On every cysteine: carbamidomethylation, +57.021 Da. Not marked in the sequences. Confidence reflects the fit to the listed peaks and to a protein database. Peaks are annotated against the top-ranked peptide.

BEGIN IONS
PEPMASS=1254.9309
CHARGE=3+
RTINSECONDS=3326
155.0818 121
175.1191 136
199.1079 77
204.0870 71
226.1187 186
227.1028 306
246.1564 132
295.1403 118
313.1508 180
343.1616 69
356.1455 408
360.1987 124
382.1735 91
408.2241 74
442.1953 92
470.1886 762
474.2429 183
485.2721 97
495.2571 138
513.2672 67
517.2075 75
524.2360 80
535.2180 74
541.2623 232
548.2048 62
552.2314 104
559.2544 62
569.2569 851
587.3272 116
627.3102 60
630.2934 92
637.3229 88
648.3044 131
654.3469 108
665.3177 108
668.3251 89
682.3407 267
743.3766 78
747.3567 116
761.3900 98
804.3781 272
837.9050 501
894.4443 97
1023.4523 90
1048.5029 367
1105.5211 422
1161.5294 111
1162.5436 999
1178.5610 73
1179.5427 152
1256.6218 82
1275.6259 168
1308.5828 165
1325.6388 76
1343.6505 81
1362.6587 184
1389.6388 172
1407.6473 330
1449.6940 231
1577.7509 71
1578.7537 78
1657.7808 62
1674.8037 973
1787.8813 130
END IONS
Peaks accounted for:
175.1191 y1
246.1564 y2
360.1987 y3
474.2429 y4
587.3272 y5
747.3567 y6
804.3781 y7
1048.5029 y9
1105.5211 y10
1162.5436 y11
1275.6259 y12
1362.6587 y13
1449.6940 y14
1577.7509 y16
1674.8037 y17
837.9050 y17^2
1787.8813 y18
894.4443 y18^2
1178.5610 y34^3
535.2180 b6
648.3044 b7
761.3900 b8
1023.4523 b10
1179.5427 b12
1308.5828 b13
1407.6473 b14
1657.7808 y17-NH3
313.1508 b4-H2O
517.2075 b6-H2O
630.2934 b7-H2O
743.3766 b8-H2O
1161.5294 b12-H2O
1343.6505 b14-CH4SO
1389.6388 b14-H2O
155.0818 internal PG
199.1079 internal PE-CO
226.1187 internal PGA
227.1028 internal PE
343.1616 internal ENV
356.1455 internal PEE
470.1886 internal PEEN
513.2672 internal PGASSL
569.2569 internal PEENV
682.3407 internal PEENVL
1578.7537 y16 M+1
Best match: ASATGM[Oxidation]IIM[Oxidation]DGVEVPEENVLPGASSLGGPFGCLNNAR
How sure: 0.99
Lower-ranked matches: none
PTMs: oxidation on M6 and oxidation on M9
Precursor mass error: +0.3 ppm
Matched intensity: 85%
Backbone bonds with an ion: 24 of 36
Species: Homo sapiens
Residues whose order the peaks leave open: A1-A3, T4-M6, M9-D10, G11-V12, P15-V19, G22-A23, P29-F30

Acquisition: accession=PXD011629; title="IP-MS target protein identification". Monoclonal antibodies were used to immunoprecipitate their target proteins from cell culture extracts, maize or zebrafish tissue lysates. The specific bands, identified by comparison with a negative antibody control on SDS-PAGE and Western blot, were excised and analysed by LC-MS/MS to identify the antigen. The sample: material: SDS-PAGE gel band of immunoprecipitate; treatment: immunoprecipitation with monoclonal antibody; extract: antibody pull-down, in-gel digest. Cleavage enzyme: trypsin. Frag. method: HCD.